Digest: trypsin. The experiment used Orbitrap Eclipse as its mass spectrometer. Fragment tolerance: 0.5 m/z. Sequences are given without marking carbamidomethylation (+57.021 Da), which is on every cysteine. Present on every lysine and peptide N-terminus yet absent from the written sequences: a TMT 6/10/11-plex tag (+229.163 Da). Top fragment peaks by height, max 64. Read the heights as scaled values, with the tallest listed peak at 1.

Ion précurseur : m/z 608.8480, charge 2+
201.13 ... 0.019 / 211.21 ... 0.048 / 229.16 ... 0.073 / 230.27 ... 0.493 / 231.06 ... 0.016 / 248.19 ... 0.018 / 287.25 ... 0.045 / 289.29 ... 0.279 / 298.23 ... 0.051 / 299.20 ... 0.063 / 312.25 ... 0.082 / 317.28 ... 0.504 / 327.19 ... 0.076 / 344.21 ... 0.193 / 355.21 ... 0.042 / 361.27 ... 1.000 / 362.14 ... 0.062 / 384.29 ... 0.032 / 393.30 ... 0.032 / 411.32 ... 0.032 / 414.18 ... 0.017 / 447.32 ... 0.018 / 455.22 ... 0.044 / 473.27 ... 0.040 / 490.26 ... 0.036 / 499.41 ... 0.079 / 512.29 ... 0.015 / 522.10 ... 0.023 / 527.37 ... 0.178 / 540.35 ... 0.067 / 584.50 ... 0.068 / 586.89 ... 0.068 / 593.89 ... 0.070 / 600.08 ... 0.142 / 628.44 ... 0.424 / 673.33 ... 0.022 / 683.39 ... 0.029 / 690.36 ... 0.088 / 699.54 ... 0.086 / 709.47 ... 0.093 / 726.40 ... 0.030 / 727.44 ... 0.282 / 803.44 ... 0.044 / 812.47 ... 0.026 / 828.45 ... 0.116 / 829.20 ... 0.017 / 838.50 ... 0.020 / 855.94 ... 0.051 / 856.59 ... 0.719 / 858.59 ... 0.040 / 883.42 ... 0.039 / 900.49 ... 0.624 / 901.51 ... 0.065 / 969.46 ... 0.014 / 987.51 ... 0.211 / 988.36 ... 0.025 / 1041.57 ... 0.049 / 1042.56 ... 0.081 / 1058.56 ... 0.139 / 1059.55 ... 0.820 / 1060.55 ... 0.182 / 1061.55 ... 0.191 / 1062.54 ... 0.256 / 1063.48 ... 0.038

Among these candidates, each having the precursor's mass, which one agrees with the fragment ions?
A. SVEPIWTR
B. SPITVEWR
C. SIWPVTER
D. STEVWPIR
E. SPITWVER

Option B. The b and y ion matches total 3 for A, 12 for B, 4 for C, 3 for D and 8 for E.

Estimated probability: 0.99
Interpreted peaks: 361.27 (y2), 490.26 (y3), 690.36 (y5), 803.44 (y6), 900.49 (y7), 317.28 (b1), 527.37 (b3), 628.44 (b4), 727.44 (b5), 856.59 (b6), 1042.56 (b7), 344.21 (y2-NH3), 473.27 (y3-NH3), 673.33 (y5-NH3), 883.42 (y7-NH3), 709.47 (b5-H2O), 838.50 (b6-H2O), 289.29 (a1), 499.41 (a3), 600.08 (precursor-H2O 2+), 362.14 (y2 13C), 901.51 (y7 13C)